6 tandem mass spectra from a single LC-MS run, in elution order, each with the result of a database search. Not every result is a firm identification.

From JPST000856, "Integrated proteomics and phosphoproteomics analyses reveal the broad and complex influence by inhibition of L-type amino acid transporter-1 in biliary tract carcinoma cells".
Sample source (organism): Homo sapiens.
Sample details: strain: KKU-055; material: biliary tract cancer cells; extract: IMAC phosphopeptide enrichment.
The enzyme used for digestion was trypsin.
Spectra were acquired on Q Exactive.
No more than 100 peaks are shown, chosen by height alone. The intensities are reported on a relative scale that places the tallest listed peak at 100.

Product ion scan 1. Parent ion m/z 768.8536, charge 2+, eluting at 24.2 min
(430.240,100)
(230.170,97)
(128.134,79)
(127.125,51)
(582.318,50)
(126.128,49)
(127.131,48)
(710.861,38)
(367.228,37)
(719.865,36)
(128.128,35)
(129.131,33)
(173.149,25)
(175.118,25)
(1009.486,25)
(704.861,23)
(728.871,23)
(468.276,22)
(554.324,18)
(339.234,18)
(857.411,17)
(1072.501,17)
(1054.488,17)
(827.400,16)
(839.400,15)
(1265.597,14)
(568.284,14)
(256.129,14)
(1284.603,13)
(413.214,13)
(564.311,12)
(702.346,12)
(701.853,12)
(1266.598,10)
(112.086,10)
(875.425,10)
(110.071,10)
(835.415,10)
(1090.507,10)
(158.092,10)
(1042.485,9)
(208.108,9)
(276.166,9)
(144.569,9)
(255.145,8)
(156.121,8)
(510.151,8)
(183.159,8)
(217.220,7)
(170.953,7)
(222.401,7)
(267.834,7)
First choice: (+229.16)-HTNPSSSS(+79.97)PGTR (75%) / (+229.16)-HTNPSS(+79.97)SSPGTR (10%) / (+229.16)-HTNPS(+79.97)SSSPGTR (5%)
These differ only in where the modification sits.
What each peak is (best match): imm(H) 110.071, imm(R-NH3) 112.086, reporter 126.128, reporter 127.125, reporter 127.131, reporter 128.128, reporter 128.134, reporter 129.131, y1-NH3 158.092, y1 175.118, cleaved tag 230.170, internal PGT 256.129, y2 276.166, a1 339.234, b1 367.228, y4-NH3 413.214, y4 430.240, b2 468.276, a3 554.324, b3-H2O 564.311, b3 582.318, p-H3PO4++ 719.865, y9-H3PO4 857.411, b8-H3PO4 1009.486, y11-H3PO4 1072.501

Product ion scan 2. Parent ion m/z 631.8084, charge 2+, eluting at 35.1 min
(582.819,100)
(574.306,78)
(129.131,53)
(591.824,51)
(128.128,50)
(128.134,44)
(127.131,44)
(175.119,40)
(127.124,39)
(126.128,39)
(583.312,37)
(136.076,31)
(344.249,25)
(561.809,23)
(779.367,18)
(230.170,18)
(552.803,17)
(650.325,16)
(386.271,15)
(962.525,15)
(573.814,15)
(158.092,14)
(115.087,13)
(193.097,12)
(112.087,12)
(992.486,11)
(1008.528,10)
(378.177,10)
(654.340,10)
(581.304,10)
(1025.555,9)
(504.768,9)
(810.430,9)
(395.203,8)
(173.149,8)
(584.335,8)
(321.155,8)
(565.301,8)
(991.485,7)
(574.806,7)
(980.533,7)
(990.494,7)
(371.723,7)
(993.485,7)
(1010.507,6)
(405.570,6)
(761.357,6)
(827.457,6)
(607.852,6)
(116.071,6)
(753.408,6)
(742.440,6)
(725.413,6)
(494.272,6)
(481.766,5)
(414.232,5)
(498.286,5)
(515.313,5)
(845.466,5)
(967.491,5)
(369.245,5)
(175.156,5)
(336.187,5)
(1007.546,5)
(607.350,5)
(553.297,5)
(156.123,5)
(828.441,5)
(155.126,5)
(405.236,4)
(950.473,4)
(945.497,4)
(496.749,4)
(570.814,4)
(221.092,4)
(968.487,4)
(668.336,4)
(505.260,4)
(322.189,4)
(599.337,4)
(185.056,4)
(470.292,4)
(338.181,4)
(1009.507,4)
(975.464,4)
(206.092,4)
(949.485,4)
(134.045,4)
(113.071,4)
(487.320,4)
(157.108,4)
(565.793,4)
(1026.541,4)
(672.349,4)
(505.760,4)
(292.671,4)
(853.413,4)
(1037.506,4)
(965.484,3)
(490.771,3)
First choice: (+229.16)-RES(+79.97)SVGYR (98%)
Modified residues: a TMT 6/10/11-plex tag on the N-terminus and phosphorylation on S3
Monoisotopic mass: 1261.6019 Da
Backbone bonds with an ion: 7 of 7
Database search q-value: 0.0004
What each peak is: imm(R-NH3) 112.087, reporter 126.128, reporter 127.124, reporter 127.131, reporter 128.128, reporter 128.134, reporter 129.131, imm(Y) 136.076, y1-H2O 157.108, y1-NH3 158.092, y1 175.119, cleaved tag 230.170, y2-NH3 321.155, b4-H3PO4++ 336.187, y2 338.181, y3-NH3 378.177, b1 386.271, y3 395.203, b6-H3PO4++ 414.232, a2 487.320, y4 494.272, b2-NH3 498.286, b2 515.313, y5 581.304, p-H3PO4++ 582.819, b3-H3PO4 584.335, y6-H3PO4 650.325, y7-H3PO4 779.367, b6-H3PO4 827.457

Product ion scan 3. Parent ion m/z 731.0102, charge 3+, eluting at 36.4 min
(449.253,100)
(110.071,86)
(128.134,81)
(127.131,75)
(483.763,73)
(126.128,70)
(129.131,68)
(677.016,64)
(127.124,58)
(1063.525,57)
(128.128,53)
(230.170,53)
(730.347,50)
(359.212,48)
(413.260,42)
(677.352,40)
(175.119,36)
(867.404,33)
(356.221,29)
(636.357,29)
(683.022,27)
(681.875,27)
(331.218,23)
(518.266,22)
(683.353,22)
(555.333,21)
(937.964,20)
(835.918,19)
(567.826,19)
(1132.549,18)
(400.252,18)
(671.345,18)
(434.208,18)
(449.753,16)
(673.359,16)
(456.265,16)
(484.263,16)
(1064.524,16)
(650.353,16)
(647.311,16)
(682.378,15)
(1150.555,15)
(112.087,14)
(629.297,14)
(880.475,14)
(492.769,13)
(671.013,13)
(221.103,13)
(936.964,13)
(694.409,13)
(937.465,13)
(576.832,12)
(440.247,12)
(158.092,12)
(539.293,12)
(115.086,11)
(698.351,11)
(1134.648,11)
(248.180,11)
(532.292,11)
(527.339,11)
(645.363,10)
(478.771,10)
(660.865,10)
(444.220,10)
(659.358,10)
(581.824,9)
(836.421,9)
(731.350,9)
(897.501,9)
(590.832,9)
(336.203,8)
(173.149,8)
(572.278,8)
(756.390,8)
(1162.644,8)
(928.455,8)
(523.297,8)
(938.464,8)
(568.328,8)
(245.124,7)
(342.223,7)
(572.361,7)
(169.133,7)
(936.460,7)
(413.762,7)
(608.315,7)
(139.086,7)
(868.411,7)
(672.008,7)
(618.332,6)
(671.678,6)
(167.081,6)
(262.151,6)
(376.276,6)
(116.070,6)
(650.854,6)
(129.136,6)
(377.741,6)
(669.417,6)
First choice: (+229.16)-EPVRADS(+79.97)PVHM(+15.99)EQQSR (99%)
Modified residues: a TMT 6/10/11-plex tag on the N-terminus, phosphorylation on S7 and oxidation on M11
Monoisotopic mass: 2190.0092 Da
Backbone bonds with an ion: 9 of 15
What each peak is: imm(H) 110.071, imm(R-NH3) 112.087, reporter 126.128, reporter 127.124, reporter 127.131, reporter 128.128, reporter 128.134, reporter 129.131, reporter 129.136, y1-NH3 158.092, y1 175.119, cleaved tag 230.170, y2-NH3 245.124, y2 262.151, a1 331.218, b4++ 356.221, b1 359.212, b6-H2O++ 440.247, b6++ 449.253, b6++ iso1 449.753, b2 456.265, b7-H3PO4++ 483.763, b7-H3PO4++ iso1 484.263, y4 518.266, a3 527.339, b8-H3PO4++ 532.292, internal PVRAD 539.293, b3 555.333, b8-H2O++ 572.278, b9-H3PO4++ 581.824, y5-H2O 629.297, y5 647.311, b10-H3PO4++ 650.353, b10-H3PO4++ iso1 650.854, b4-NH3 694.409, p-H3PO4+++ 698.351, y6-CH4SO 730.347, y6-CH4SO iso1 731.350, y7-CH4SO 867.404, y7-CH4SO iso1 868.411, b6-NH3 880.475, b6 897.501, y9-CH4SO 1063.525, y9-CH4SO iso1 1064.524, b9-H3PO4 1162.644

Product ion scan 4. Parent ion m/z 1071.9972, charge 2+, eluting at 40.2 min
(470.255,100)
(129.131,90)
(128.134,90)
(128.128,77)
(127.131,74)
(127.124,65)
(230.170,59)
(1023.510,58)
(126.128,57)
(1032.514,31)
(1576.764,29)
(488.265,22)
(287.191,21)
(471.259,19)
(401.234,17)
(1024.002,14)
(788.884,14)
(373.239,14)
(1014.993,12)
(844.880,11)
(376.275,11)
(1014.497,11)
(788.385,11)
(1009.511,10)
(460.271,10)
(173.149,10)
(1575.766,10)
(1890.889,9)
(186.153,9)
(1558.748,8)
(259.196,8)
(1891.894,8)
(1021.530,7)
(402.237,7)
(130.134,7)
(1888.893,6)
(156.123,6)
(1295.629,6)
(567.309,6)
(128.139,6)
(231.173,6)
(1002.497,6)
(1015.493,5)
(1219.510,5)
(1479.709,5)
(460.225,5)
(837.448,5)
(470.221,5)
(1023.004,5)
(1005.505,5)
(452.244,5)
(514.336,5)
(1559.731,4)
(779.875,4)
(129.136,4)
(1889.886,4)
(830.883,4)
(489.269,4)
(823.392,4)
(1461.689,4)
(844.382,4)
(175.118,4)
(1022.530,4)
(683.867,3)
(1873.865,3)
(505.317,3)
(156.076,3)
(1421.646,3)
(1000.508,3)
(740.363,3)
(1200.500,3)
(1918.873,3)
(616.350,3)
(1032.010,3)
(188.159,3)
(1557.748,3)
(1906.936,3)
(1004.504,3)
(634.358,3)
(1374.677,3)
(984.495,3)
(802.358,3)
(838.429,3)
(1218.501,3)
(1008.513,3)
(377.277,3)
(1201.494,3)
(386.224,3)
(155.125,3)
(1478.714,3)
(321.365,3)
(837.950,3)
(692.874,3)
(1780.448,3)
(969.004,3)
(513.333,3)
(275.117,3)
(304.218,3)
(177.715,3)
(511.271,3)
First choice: (+229.16)-GNS(+79.97)PPSSGEAC(+57.02)REEK(+229.16) (99%)
Modified residues: a TMT 6/10/11-plex tag on the N-terminus, phosphorylation on S3, carbamidomethylation on C11 and a TMT 6/10/11-plex tag on K15
Monoisotopic mass: 2141.9818 Da
Backbone bonds with an ion: 8 of 14
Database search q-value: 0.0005
What each peak is: reporter 126.128, reporter 127.124, reporter 127.131, reporter 128.128, reporter 128.134, reporter 128.139, reporter 129.131, reporter 129.136, reporter 130.134, cleaved tag 230.170, cleaved tag iso1 231.173, a1 259.196, b1 287.191, a2 373.239, y1 376.275, y1 iso1 377.277, b2 401.234, b2 iso1 402.237, b3-H3PO4 470.255, b3-H3PO4 iso1 471.259, y2 505.317, b4-H3PO4 567.309, y3-H2O 616.350, y3 634.358, y12-NH3++ 779.875, y12++ 788.385, y12++ iso1 788.884, b7-H3PO4 838.429, y6-NH3 1004.504, y6 1021.530, y6 iso1 1022.530, p-H3PO4++ 1023.004, y11-NH3 1461.689, y11 1478.714, y12-H2O 1557.748, y12-NH3 1558.748, y12 1575.766

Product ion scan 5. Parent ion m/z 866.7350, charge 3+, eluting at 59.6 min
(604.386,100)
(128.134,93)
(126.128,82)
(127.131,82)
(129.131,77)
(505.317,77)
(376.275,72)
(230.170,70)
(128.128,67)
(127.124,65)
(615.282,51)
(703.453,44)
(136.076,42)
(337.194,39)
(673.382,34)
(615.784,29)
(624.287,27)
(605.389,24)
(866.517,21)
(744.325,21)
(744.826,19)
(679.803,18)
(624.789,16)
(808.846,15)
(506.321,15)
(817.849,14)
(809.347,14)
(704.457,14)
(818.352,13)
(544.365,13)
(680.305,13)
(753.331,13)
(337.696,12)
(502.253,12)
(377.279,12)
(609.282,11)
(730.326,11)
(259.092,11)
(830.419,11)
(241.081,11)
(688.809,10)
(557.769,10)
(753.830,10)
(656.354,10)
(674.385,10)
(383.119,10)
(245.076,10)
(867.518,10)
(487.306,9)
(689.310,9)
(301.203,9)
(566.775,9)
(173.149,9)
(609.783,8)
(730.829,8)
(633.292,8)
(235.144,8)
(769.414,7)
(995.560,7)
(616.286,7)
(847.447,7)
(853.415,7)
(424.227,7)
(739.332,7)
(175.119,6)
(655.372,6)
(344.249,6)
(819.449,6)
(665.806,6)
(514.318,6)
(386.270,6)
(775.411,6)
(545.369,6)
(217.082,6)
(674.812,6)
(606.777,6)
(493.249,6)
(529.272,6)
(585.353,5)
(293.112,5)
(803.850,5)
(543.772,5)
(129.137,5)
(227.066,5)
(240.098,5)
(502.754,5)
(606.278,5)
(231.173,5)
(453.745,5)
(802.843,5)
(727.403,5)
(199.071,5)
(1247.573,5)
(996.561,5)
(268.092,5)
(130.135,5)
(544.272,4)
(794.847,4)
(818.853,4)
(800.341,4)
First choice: (+229.16)-RTADSSSS(+79.97)EDEEEYVVEK(+229.16) (85%) / (+229.16)-RTADSSS(+79.97)SEDEEEYVVEK(+229.16) (15%)
These differ only in where the modification sits.
Modified residues: a TMT 6/10/11-plex tag on the N-terminus, phosphorylation on S8 and a TMT 6/10/11-plex tag on K18
Monoisotopic mass: 2597.1787 Da
Backbone bonds with an ion: 8 of 17
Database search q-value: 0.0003
What each peak is (best match): reporter 126.128, reporter 127.124, reporter 127.131, reporter 128.128, reporter 128.134, reporter 129.131, reporter 129.137, reporter 130.135, imm(Y) 136.076, internal ED-CO 217.082, internal ED-H2O 227.066, cleaved tag 230.170, cleaved tag iso1 231.173, internal EE-H2O 241.081, internal ED 245.076, internal EE 259.092, internal EY 293.112, b4++ 337.194, b4++ iso1 337.696, y1 376.275, y1 iso1 377.279, b1 386.270, b6++ 424.227, y2-H2O 487.306, b8-H3PO4++ 502.253, b8-H3PO4++ iso1 502.754, y2 505.317, y2 iso1 506.321, b9-H3PO4++ 566.775, y3 604.386, y3 iso1 605.389, b10-H3PO4++ 624.287, b10-H3PO4++ iso1 624.789, b4-H2O 655.372, b4-NH3 656.354, b4 673.382, b4 iso1 674.385, b11-H3PO4++ 688.809, b11-H3PO4++ iso1 689.310, y4 703.453, y4 iso1 704.457, b12-H3PO4++ 753.331, b12-H3PO4++ iso1 753.830, b13-H3PO4++ 817.849, b13-H3PO4++ iso1 818.352, b13-H3PO4++ iso2 818.853, a6 819.449, b6-NH3 830.419, b6 847.447, y6 995.560, y6 iso1 996.561, b10-H3PO4 1247.573

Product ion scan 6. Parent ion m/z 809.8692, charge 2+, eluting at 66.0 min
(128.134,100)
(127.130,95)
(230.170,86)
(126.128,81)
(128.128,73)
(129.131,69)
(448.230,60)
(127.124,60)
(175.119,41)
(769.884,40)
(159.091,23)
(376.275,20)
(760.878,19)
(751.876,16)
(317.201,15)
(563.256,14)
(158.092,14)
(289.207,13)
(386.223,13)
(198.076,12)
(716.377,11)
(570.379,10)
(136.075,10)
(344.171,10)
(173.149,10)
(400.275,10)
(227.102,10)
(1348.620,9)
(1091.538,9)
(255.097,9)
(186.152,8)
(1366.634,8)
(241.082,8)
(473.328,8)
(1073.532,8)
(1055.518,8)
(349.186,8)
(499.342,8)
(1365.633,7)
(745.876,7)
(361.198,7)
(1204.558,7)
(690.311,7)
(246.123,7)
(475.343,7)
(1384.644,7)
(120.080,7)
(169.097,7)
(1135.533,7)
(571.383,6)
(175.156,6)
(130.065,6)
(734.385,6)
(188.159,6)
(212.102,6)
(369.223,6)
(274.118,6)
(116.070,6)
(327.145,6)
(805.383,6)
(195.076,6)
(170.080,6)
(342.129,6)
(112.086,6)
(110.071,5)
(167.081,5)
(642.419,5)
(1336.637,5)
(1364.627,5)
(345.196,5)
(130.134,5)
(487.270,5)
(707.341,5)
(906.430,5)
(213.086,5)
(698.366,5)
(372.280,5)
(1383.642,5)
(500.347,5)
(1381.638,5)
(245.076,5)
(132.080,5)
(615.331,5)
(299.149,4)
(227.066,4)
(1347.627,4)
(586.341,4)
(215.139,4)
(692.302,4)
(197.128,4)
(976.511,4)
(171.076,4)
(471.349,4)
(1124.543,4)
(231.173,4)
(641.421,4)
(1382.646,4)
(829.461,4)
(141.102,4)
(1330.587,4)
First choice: (+229.16)-SS(+79.97)TQTLEDSWR (50%) / (+229.16)-SST(+79.97)QTLEDSWR (45%)
These differ only in where the modification sits.
What each peak is (best match): imm(R-NH3) 112.086, reporter 126.128, reporter 127.124, reporter 127.130, reporter 128.128, reporter 128.134, reporter 129.131, reporter 130.134, y1-NH3 158.092, imm(W) 159.091, y1 175.119, cleaved tag 230.170, cleaved tag iso1 231.173, a1 289.207, b1 317.201, y2-NH3 344.171, y2 361.198, b2-H3PO4 386.223, y3 448.230, b3-H3PO4 487.270, y4 563.256, b4-H3PO4 615.331, y5 692.302, b5-H3PO4 716.377, p-H3PO4++ 760.878, y6 805.383, b6-H3PO4 829.461, y7 906.430, b8-H3PO4 1073.532, y9 1135.533, y10-H3PO4 1204.558